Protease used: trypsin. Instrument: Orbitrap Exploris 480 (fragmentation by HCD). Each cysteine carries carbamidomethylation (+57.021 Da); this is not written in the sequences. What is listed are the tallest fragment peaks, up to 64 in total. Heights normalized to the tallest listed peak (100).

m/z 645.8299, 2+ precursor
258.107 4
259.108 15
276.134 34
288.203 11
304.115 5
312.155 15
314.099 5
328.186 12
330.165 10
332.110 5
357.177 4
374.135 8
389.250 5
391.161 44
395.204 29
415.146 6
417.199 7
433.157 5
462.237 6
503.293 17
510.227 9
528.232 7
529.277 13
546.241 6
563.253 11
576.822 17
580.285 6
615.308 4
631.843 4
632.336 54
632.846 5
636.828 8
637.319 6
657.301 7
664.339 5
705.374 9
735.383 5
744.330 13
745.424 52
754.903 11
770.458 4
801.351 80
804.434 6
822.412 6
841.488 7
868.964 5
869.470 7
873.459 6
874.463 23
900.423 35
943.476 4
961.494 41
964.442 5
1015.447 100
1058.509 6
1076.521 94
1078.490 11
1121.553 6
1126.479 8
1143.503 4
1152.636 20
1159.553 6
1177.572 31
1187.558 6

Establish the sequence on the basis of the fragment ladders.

Precursor m/z 645.8299 at 2+ works out to 1289.645 Da neutral mass.

y fragments, read from the C-terminus, starting with one water and one proton (19.018):
y2 288.203: +269.185 = possibly L/I + R (order not shown)
y3 389.250: +101.047 = T
y4 503.293: +114.043 = N
y5 632.336: +129.043 = E
y6 745.424: +113.088 = L/I
y7 874.463: +129.039 = E
y8 961.494: +87.031 = S
y9 1076.521: +115.027 = D
y10 1177.572: +101.051 = T
Going from the last y ion to the whole peptide (MH+): 113.08 = L/I

The b series is read from the N-terminus and starts from a proton (1.007):
b 330.165: +329.158 = an open gap
b 417.199: +87.034 = S
b 546.241: +129.042 = E

So far the sequence reads LTDSELENT{269.185}, with masses in place of the unread parts. Read L as L or I.

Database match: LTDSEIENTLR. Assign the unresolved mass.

- LR: calculated 269.185, observed 269.185
Its calculated mass is 1289.646 Da, and the precursor gives 1289.645.

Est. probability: 99%
Identified fragments:
288.203: y2
389.250: y3
503.293: y4
632.336: y5
745.424: y6
874.463: y7
961.494: y8
1076.521: y9
1177.572: y10
330.165: b3
417.199: b4
546.241: b5
615.308: y5-NH3
943.476: y8-H2O
1058.509: y9-H2O
1159.553: y10-H2O
580.285: y10-H2O++
312.155: b3-H2O
528.232: b5-H2O
636.828: precursor-H2O++
637.319: precursor-NH3++
304.115: int TDS
314.099: int DSE-H2O
332.110: int DSE
357.177: int IEN
433.157: int TDSE